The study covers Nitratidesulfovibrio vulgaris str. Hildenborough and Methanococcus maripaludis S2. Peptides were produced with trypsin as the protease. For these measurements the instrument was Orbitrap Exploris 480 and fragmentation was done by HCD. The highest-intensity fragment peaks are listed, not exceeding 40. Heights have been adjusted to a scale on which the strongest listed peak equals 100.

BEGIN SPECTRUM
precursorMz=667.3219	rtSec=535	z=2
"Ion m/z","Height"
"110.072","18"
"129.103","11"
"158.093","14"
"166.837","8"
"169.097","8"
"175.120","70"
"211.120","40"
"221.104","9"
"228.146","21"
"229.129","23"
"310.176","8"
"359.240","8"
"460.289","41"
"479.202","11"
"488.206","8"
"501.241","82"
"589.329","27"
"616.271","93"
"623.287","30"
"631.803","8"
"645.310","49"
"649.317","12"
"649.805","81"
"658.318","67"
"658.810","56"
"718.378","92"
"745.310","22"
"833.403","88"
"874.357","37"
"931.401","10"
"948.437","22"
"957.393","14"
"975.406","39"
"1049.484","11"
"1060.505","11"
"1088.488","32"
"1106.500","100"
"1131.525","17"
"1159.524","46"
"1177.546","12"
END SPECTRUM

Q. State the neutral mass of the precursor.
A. A neutral mass of 1332.629 Da follows from (m/z − 1.00728) × 2.

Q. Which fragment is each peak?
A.
y1 +R 175.120
y3 +IA 359.240
y4 +T 460.289
y5 +E 589.329
y6 +E 718.378
y7 +D 833.403
y8 +D 948.437
y9 +T 1049.484
y10 +G 1106.500
y11(2+) +R 631.803
b2 +AR 228.146
b5 +GTD 501.241
b6 +D 616.271
b7 +E 745.310
b8 +E 874.357
b9 +T 975.406
b9(2+) 488.206
b10 +I 1088.488
b11 +A 1159.524
y1-NH3 158.093
y2-NH3 229.129
y8-NH3 931.401
y11-NH3(2+) 623.287
b2-NH3 211.120
b9-H2O 957.393
b9-H2O(2+) 479.202
a11 1131.525
precursor-H2O(2+) 658.318
precursor-NH3(2+) 658.810

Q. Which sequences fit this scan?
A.
* ARGTDDEETIAR 0.99

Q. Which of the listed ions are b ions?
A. b2, b5, b6, b7, b8, b9, b10 and b11.